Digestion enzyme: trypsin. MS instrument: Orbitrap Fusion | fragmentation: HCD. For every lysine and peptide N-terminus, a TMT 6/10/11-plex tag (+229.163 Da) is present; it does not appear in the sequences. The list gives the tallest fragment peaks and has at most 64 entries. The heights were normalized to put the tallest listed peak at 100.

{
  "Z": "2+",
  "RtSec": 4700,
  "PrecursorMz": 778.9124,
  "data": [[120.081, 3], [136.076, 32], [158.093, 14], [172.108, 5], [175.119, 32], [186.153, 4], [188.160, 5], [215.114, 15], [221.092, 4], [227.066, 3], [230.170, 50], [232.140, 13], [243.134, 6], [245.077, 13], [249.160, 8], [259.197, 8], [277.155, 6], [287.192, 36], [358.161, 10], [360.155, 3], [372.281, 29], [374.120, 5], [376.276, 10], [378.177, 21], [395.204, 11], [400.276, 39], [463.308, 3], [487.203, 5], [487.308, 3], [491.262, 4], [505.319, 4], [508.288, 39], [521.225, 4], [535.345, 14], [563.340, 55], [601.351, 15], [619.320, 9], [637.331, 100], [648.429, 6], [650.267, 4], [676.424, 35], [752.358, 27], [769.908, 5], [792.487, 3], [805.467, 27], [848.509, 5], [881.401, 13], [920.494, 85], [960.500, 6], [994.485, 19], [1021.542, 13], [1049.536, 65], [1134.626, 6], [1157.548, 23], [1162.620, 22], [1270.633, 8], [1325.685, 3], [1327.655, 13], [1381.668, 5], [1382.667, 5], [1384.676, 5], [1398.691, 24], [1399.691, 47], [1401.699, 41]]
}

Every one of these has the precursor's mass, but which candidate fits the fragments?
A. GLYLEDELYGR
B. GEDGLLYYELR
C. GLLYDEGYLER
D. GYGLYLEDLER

A

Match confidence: 99%
Fragment ions: {"immonium Y": 136.076, "y1-NH3": 158.093, "y1": 175.119, "y2-NH3": 215.114, "int(YG)": 221.092, "int(ED-H2O)": 227.066, "cleaved tag": 230.170, "y2": 232.140, "int(LE)": 243.134, "int(ED)": 245.077, "int(LY-CO)": 249.160, "a1": 259.197, "int(LY)": 277.155, "b1": 287.192, "int(LED)": 358.161, "a2": 372.281, "int(EDE)": 374.120, "y3-NH3": 378.177, "y3": 395.204, "b2": 400.276, "int(LEDE)": 487.203, "y4-NH3": 491.262, "y4": 508.288, "int(YLED)": 521.225, "a3": 535.345, "b3": 563.340, "y5-H2O": 619.320, "y5": 637.331, "a4": 648.429, "b4": 676.424, "y6": 752.358, "precursor-H2O++": 769.908, "b5": 805.467, "y7": 881.401, "b6": 920.494, "y8": 994.485, "a7": 1021.542, "b7": 1049.536, "a8": 1134.626, "y9": 1157.548, "b8": 1162.620, "y10": 1270.633, "b9": 1325.685}